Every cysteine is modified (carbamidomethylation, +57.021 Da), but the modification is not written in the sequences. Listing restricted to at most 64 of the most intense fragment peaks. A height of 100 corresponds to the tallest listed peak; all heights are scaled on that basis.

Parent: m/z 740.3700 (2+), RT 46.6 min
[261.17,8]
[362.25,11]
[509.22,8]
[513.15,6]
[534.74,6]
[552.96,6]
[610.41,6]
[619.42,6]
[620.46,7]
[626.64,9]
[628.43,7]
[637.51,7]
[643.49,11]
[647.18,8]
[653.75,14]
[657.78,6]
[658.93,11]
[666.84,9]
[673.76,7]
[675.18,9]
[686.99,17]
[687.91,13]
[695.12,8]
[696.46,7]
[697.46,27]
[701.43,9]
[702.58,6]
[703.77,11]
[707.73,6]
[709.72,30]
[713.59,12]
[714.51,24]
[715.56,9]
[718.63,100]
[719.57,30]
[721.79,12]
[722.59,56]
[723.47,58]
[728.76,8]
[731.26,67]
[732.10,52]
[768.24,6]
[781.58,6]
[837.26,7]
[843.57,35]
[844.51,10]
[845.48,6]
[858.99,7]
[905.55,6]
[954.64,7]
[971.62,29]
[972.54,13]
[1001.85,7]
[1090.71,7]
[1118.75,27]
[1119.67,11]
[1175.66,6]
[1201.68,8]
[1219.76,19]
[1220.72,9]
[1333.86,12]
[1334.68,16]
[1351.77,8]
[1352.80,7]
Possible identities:
1. RMGLNAAEQFTNK (0.99)
Elemental formula: C62H102N20O20S | Intensity explained: 39% | Bonds covered: 7 of 12 | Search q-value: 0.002 | From protein: HPr kinase/phosphorylase (hprK, O34483) | Position in protein: 286-298 | Taxon: Bacillus subtilis | Residues whose order the peaks leave open: R1-A6
Interpreted peaks: 261.17 y2, 362.25 y3, 637.51 y5, 643.49 b6, 714.51 b7, 843.57 b8, 971.62 b9, 1118.75 b10, 1219.76 b11, 610.41 b11^2+, 1333.86 b12, 619.42 y5-18, 620.46 y5-17, 1175.66 y11-17, 696.46 b7-18, 697.46 b7-17, 954.64 b9-17, 1201.68 b11-18, 1090.71 a10, 731.26 parent-18^2+, 715.56 b7 M+1, 844.51 b8 M+1, 972.54 b9 M+1, 1119.67 b10 M+1, 1220.72 b11 M+1

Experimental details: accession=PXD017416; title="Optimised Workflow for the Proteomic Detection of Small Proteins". The biological material was derived from Bacillus subtilis subsp. subtilis str. 168. Sample details: strain: 168 trp+; material: cells; extract: Lys-C digest; method: LTQ Orbitrap Elite, CID. Fragmentation was done with CID. MS2 resolution: low (0.5 m/z tolerance).